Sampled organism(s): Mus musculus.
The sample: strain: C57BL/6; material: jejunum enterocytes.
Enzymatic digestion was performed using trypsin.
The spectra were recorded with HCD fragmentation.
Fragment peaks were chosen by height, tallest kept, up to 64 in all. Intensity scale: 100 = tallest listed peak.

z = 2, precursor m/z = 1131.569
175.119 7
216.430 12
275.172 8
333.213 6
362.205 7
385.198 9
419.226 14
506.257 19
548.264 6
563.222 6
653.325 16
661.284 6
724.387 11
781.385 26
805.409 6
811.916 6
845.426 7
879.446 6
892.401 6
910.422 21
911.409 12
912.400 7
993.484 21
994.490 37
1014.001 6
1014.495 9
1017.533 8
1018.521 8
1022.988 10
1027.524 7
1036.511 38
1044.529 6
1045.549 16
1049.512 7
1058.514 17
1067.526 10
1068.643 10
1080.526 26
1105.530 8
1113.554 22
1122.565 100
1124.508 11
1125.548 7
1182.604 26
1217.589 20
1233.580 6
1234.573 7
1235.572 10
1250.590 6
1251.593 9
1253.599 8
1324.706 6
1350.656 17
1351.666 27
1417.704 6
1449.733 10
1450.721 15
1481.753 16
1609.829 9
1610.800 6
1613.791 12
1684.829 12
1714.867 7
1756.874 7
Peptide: (+42.01)-WRYPSLSLHGIEGAFSGSGAK
Probability: 0.85
Competing matches: none
Modifications: acetylation on the N-terminus
Calculated mass: 2261.1229 Da
Cleavages seen: 15 of 20
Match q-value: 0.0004
Species: Mus musculus
Peaks accounted for:
y3	275.17
y4	362.21
b2	385.20
y5	419.23
y6	506.26
b3	548.26
y7	653.33
y9	781.39
b14²⁺	805.41
b6	845.43
y10-H2O	892.40
y10	910.42
b18²⁺	994.49
b19-H2O²⁺	1014.00
b19-NH3²⁺	1014.50
y20²⁺	1017.53
b19²⁺	1022.99
b8-H2O	1027.52
b8	1045.55
b20-H2O²⁺	1049.51
b20²⁺	1058.51
y12	1080.53
precursor-H2O²⁺	1122.57
b9	1182.60
y13	1217.59
y15	1417.70
b12	1481.75
b14	1609.83
y18	1714.87
b15	1756.87